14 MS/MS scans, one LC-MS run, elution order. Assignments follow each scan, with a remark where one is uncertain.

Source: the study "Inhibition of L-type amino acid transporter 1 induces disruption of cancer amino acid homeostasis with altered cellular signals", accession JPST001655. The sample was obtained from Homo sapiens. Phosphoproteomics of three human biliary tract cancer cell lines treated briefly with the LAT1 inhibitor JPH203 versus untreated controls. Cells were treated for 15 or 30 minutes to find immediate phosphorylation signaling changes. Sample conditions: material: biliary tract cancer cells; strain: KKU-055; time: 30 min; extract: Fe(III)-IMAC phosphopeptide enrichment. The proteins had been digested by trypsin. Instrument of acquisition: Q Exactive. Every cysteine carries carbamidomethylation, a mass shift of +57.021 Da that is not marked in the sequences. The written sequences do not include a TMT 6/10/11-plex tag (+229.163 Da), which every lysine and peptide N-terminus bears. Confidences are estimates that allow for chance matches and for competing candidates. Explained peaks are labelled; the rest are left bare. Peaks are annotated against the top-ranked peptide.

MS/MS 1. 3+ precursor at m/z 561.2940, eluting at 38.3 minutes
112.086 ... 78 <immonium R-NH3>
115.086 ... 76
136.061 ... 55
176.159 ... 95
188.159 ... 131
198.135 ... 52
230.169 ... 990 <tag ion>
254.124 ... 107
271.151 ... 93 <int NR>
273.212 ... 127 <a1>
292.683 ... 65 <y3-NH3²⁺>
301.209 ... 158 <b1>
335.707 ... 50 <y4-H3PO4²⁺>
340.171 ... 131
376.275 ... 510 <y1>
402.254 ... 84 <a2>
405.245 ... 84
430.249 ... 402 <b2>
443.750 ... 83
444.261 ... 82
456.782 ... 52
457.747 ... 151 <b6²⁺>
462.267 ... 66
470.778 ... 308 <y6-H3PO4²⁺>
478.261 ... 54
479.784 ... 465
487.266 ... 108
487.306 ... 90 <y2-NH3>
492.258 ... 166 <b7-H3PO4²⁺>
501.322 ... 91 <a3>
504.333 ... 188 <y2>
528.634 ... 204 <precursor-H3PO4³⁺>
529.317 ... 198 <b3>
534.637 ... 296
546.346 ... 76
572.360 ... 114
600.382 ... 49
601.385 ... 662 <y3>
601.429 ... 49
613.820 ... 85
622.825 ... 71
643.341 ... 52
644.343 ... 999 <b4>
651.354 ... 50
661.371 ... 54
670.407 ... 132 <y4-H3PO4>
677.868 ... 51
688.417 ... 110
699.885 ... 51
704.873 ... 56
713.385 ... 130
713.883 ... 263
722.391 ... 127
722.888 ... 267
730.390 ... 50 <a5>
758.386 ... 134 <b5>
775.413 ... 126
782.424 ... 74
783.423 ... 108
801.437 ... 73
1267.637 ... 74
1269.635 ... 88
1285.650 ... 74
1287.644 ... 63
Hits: {"AEVDNRS(ph)PQK": "very high, 99%"}
Precursor mass error: -0.0 ppm; Share of listed intensity explained: 58%; Species: Homo sapiens; Measured neutral mass: 1680.860 Da

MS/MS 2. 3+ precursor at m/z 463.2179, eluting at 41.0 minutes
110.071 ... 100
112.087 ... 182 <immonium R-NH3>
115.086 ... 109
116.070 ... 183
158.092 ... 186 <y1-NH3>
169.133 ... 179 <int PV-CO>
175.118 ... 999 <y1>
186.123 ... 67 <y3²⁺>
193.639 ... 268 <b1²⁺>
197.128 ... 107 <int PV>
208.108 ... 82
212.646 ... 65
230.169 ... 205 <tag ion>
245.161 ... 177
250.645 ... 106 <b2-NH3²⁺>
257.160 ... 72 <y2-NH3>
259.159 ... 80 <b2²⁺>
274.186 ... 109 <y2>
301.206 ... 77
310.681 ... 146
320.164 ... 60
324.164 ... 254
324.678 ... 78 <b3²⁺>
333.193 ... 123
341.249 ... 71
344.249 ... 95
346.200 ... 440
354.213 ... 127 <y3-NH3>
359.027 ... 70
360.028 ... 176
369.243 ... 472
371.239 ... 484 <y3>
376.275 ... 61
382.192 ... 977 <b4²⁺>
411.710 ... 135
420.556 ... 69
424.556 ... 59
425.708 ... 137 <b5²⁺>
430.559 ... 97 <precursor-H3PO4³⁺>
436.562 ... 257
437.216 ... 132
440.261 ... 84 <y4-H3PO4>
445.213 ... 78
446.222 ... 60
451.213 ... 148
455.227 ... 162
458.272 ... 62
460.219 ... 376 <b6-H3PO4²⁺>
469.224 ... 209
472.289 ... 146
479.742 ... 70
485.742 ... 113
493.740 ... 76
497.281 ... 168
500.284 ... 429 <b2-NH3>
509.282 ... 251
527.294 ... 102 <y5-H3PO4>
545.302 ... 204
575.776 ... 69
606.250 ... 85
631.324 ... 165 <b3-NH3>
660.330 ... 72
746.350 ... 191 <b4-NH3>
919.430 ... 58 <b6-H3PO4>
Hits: {"RMMDSS(ph)PVR": "high, 90%", "RMMDS(ph)SPVR": "very low, 5%"}
The peaks do not settle the modification site.
Precursor mass error: -2.4 ppm; Share of listed intensity explained: 52%; Species: Homo sapiens; Measured neutral mass: 1386.632 Da

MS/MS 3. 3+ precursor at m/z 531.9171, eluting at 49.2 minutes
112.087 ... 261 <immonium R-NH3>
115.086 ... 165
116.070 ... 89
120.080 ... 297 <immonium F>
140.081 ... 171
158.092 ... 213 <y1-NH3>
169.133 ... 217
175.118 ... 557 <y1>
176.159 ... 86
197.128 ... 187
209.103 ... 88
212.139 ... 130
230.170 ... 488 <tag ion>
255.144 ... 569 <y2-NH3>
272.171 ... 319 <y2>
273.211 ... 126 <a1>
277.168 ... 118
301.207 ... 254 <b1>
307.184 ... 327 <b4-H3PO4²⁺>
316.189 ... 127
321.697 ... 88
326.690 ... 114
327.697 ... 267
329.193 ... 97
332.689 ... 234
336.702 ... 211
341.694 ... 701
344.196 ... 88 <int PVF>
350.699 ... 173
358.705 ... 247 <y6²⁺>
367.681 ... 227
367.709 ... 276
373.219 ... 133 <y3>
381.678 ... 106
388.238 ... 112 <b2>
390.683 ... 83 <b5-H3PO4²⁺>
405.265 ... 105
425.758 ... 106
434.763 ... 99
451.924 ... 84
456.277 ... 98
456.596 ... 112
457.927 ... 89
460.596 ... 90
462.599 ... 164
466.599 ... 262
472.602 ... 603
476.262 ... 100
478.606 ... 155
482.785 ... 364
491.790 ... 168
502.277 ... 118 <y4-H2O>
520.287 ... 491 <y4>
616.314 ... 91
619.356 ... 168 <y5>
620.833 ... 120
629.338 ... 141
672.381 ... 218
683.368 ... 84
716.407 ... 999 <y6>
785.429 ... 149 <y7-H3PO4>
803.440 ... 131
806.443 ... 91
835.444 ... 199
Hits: {"ASS(ph)RS(ph)PVFTPR": "high, 90%", "AS(ph)SRS(ph)PVFTPR": "very low, 5%"}
The peaks do not settle the modification site.
Precursor mass error: -1.3 ppm; Share of listed intensity explained: 44%; Species: Homo sapiens; Measured neutral mass: 1592.729 Da

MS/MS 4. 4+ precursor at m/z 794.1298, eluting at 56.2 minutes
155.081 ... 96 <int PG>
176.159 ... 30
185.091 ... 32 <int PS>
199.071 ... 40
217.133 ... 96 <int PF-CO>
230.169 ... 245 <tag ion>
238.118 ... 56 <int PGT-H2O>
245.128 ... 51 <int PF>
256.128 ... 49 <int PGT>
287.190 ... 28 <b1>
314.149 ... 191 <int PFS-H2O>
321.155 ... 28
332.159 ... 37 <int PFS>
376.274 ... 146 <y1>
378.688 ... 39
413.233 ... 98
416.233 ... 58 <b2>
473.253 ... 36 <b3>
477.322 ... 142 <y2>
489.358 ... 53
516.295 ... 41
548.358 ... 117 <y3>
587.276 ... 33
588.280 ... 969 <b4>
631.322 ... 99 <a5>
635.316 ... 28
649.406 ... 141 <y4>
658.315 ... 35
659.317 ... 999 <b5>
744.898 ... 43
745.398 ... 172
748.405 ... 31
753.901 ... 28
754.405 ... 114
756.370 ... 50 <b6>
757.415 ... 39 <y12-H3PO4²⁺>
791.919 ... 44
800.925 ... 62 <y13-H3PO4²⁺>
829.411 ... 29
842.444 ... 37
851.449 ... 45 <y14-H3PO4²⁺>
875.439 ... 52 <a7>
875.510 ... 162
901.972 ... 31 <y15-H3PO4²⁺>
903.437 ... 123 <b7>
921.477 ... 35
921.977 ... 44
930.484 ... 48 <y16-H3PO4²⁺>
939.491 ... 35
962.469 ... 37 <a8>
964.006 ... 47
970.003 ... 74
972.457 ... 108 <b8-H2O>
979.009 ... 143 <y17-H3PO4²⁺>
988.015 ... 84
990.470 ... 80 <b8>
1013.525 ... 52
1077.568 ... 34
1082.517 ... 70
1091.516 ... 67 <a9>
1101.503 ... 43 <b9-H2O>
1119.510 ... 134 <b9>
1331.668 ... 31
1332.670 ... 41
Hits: {"GEGDAPFSEPGTTSTQRPSS(ph)PETATK": "moderate, 70%", "GEGDAPFSEPGTTSTQRPS(ph)SPETATK": "very low, 15%", "GEGDAPFSEPGTTST(ph)QRPSSPETATK": "very low, 10%"}
The peaks do not settle the modification site.
Species: Homo sapiens; Measured neutral mass: 3172.490 Da

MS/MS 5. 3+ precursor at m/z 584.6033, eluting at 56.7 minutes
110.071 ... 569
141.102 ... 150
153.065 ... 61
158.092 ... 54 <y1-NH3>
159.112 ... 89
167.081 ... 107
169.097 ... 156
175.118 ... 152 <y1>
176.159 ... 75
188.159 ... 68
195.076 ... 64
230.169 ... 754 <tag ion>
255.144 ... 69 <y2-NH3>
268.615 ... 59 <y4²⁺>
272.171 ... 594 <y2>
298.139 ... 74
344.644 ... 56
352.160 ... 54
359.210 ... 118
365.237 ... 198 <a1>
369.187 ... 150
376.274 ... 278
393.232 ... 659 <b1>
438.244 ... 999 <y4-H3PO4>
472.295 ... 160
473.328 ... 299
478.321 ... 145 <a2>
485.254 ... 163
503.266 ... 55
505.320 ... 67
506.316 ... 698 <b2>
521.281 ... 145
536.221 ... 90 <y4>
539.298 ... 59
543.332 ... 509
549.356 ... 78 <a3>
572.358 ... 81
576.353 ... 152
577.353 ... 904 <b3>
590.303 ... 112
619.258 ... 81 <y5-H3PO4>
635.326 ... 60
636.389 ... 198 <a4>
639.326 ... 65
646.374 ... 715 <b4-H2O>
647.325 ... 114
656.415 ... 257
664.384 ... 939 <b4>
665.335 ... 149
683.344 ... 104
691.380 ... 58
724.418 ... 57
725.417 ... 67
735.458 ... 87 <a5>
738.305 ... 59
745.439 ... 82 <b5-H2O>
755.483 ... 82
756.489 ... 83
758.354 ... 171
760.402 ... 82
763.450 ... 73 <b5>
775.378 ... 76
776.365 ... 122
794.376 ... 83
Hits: {"YIASVQGST(ph)PS(ph)PR": "low, 60%", "YIASVQGS(ph)TPS(ph)PR": "very low, 35%"}
The peaks do not settle the modification site.
Species: Homo sapiens; Measured neutral mass: 1750.788 Da

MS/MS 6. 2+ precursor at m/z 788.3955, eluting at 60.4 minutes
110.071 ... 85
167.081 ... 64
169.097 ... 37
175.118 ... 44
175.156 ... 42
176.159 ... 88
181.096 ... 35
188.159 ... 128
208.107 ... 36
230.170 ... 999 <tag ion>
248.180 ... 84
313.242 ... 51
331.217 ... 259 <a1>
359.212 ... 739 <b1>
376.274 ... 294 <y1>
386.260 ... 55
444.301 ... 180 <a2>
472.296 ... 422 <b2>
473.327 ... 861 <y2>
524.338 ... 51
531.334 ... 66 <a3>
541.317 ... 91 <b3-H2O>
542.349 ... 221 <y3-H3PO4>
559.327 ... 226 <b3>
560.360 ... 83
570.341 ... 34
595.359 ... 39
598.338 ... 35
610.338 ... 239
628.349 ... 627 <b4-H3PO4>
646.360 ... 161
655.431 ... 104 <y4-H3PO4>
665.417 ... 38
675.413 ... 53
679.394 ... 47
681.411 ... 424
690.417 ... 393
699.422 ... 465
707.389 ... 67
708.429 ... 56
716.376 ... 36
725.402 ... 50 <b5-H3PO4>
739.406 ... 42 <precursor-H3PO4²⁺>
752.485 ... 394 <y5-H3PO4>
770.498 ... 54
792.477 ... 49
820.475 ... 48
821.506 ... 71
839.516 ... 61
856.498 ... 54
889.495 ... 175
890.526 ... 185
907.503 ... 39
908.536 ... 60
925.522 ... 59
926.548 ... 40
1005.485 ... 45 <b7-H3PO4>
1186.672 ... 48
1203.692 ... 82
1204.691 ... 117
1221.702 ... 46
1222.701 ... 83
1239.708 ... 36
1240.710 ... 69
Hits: {"ELSS(ph)PIS(ph)PK": "high, 95%"}
Precursor mass error: +0.0 ppm; Share of listed intensity explained: 56%; Species: Homo sapiens; Measured neutral mass: 1574.776 Da

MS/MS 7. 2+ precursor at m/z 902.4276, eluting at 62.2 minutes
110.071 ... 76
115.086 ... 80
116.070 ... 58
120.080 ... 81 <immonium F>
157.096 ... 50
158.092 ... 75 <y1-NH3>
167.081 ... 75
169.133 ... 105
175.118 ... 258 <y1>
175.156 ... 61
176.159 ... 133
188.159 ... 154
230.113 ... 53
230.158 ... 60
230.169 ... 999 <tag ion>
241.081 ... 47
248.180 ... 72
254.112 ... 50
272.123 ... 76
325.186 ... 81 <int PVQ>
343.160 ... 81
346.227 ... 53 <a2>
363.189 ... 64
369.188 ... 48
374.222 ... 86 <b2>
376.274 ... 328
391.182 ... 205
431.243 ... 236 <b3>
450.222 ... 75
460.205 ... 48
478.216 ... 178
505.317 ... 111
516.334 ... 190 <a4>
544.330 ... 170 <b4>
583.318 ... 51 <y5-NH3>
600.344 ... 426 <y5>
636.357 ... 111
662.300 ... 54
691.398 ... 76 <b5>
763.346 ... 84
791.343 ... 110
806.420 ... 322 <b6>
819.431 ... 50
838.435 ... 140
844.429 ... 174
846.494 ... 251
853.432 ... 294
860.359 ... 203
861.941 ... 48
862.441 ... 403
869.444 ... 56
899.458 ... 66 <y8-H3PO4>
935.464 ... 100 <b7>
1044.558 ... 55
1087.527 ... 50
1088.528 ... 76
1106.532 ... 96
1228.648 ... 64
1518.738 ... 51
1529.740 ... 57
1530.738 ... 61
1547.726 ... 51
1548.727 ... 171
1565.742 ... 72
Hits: {"GSGIFDES(ph)TPVQTR selected as M+1": "high, 85%"}
Share of listed intensity explained: 39%; Measured neutral mass: 1802.841 Da (M+1 peak)

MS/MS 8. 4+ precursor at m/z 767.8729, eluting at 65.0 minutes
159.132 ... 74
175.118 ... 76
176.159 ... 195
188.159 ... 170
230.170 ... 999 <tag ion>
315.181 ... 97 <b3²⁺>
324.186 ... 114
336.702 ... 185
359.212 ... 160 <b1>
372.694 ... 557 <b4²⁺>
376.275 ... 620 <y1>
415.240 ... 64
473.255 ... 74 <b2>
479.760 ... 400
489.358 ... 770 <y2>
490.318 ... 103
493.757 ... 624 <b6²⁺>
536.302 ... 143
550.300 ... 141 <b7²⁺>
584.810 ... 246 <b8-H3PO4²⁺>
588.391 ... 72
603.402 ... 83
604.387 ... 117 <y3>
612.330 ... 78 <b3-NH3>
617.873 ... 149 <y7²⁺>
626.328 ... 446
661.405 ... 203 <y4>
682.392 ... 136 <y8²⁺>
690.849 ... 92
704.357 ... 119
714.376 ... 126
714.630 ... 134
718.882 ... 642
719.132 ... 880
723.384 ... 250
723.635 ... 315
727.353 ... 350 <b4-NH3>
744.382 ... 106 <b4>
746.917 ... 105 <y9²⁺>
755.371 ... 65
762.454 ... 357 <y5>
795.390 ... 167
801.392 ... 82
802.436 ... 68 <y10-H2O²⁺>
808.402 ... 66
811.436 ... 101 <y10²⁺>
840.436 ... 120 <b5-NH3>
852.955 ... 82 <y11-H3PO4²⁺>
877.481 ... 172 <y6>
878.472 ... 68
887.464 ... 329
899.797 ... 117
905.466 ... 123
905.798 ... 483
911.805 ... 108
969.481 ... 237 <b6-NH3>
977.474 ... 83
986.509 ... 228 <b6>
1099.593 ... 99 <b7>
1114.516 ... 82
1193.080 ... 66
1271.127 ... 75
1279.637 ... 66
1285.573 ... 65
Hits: {"ENRDIEIS(ph)T(ph)EEEKDTGDLK": "very high, 99%"}
Precursor mass error: +0.5 ppm; Share of listed intensity explained: 51%; Species: Homo sapiens; Measured neutral mass: 3067.462 Da

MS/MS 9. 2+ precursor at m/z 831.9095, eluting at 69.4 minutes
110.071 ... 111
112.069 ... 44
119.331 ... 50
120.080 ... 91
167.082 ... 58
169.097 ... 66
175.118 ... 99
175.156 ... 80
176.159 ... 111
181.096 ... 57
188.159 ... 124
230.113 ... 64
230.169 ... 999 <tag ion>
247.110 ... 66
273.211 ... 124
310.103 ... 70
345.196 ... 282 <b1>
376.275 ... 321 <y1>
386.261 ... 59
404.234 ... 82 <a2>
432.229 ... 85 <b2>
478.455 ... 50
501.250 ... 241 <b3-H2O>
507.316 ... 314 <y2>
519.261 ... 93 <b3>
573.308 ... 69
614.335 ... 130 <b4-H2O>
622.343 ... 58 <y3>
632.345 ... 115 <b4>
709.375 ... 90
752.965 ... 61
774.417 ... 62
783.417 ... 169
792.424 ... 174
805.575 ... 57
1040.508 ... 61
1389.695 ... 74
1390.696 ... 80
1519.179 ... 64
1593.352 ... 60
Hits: {"DSSLLES(ph)DMK": "high, 85%", "DSS(ph)LLESDMK": "very low, 15%"}
The peaks do not settle the modification site.
Precursor mass error: +3.3 ppm; Share of listed intensity explained: 54%; Species: Homo sapiens; Measured neutral mass: 1661.804 Da

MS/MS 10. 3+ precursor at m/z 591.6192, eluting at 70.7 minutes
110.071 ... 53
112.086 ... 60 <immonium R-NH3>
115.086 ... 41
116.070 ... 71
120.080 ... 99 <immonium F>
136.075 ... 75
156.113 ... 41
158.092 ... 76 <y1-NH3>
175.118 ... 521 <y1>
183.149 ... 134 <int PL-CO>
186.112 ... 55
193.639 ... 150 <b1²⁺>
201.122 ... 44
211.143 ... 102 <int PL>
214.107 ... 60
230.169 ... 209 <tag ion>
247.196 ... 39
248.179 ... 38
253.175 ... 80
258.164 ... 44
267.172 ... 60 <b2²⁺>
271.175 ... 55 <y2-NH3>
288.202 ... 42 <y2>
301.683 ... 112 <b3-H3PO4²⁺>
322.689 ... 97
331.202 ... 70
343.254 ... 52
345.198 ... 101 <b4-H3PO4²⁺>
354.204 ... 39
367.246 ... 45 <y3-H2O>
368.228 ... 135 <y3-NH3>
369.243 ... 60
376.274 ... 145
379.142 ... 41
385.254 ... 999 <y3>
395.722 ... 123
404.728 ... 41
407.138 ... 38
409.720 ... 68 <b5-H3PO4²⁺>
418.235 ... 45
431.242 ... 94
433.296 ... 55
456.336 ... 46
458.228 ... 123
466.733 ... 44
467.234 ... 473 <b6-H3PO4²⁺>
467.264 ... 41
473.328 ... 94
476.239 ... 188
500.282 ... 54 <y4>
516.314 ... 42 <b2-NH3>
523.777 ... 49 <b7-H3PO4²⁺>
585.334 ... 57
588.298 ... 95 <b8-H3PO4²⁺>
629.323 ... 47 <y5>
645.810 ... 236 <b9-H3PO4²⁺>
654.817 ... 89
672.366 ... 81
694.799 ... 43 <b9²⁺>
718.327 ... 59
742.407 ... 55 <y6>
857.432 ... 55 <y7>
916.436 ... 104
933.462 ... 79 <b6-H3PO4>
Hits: {"RFS(ph)SEDLEDPLR": "high, 85%", "RFSS(ph)EDLEDPLR": "very low, 10%"}
The peaks do not settle the modification site.
Precursor mass error: +0.7 ppm; Share of listed intensity explained: 63%; Species: Homo sapiens; Measured neutral mass: 1771.836 Da

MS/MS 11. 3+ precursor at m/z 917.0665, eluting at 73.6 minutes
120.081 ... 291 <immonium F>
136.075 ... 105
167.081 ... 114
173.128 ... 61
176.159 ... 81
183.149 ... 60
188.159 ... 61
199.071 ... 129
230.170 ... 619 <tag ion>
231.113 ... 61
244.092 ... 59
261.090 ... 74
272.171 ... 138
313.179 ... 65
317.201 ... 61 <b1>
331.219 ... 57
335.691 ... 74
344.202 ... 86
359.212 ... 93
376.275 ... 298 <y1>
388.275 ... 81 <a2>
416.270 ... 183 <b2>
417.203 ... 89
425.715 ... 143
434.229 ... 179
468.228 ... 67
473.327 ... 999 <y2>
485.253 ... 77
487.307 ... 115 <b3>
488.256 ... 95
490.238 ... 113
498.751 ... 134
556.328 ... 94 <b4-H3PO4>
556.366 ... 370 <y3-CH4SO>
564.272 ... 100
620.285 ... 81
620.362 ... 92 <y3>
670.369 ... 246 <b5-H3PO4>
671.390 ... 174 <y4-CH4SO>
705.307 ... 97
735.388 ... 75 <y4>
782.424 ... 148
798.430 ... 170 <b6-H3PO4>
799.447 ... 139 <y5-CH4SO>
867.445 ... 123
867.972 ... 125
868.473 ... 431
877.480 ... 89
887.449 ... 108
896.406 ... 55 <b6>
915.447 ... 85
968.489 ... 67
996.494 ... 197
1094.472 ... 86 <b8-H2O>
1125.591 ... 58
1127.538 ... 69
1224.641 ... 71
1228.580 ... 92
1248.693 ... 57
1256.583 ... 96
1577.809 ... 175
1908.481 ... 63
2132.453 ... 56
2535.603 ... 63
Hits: {"SVAS(ph)NQSEMEFSS(ph)LQDM(ox)PK": "very high, 99%"}
Precursor mass error: -2.0 ppm; Share of listed intensity explained: 47%; Species: Homo sapiens; Measured neutral mass: 2748.178 Da

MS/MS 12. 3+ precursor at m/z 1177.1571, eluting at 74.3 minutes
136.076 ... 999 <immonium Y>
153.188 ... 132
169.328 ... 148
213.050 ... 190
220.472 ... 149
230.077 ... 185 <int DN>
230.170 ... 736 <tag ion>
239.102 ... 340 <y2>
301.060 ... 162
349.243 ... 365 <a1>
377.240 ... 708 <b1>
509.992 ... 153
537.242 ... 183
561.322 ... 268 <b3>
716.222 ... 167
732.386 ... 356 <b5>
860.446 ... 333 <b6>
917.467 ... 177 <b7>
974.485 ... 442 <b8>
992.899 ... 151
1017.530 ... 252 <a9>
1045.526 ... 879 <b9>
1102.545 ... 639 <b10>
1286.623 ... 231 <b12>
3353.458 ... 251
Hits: {"FPSGNQGGAGPSQGSGGGTGGS(ph)VYTEDNDDDLYG": "very low, 25%", "FPSGNQGGAGPSQGS(ph)GGGTGGSVYTEDNDDDLYG": "very low, 20%", "FPSGNQGGAGPSQGSGGGT(ph)GGSVYTEDNDDDLYG": "very low, 15%", "FPSGNQGGAGPSQGSGGGTGGSVYT(ph)EDNDDDLYG": "very low, 15%"}
The peaks do not settle the modification site.
Measured neutral mass: 3528.449 Da

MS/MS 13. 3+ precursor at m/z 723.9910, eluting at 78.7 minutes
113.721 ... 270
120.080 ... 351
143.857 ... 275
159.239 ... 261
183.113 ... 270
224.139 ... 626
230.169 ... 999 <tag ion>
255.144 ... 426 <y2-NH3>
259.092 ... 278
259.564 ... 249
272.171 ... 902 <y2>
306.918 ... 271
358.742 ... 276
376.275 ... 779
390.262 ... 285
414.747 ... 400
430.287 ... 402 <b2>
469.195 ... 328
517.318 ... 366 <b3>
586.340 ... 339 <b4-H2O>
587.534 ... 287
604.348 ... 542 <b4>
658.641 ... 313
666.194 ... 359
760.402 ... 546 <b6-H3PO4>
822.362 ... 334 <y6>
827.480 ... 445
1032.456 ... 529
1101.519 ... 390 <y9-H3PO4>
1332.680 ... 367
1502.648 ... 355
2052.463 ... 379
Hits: {"TVSSS(ph)SLPS(ph)LEEYEPR": "low, 45%", "TVSSSS(ph)LPS(ph)LEEYEPR": "low, 45%"}
The peaks do not settle the modification site.
Species: Homo sapiens; Measured neutral mass: 2168.951 Da

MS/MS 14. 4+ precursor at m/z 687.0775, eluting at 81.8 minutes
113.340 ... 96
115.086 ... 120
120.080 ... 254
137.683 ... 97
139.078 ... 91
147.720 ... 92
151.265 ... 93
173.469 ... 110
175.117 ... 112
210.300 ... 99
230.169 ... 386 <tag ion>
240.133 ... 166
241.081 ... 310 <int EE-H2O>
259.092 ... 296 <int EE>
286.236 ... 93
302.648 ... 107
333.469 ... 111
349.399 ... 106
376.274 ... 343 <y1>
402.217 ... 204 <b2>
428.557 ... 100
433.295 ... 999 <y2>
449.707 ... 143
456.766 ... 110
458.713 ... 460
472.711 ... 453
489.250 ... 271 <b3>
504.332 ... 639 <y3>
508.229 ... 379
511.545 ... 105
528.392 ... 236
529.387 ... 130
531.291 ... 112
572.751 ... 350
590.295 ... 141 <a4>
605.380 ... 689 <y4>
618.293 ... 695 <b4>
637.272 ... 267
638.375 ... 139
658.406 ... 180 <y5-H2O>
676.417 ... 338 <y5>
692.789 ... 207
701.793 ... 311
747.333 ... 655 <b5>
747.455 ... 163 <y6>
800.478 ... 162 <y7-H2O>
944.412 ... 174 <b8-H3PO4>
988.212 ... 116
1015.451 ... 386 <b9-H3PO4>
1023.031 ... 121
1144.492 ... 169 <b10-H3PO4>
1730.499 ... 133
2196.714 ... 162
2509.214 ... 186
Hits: {"GDSEEAS(ph)GAEEEVGTVAAAATAGK": "very high, 99%"}
Precursor mass error: +0.5 ppm; Share of listed intensity explained: 55%; Species: Homo sapiens; Measured neutral mass: 2744.281 Da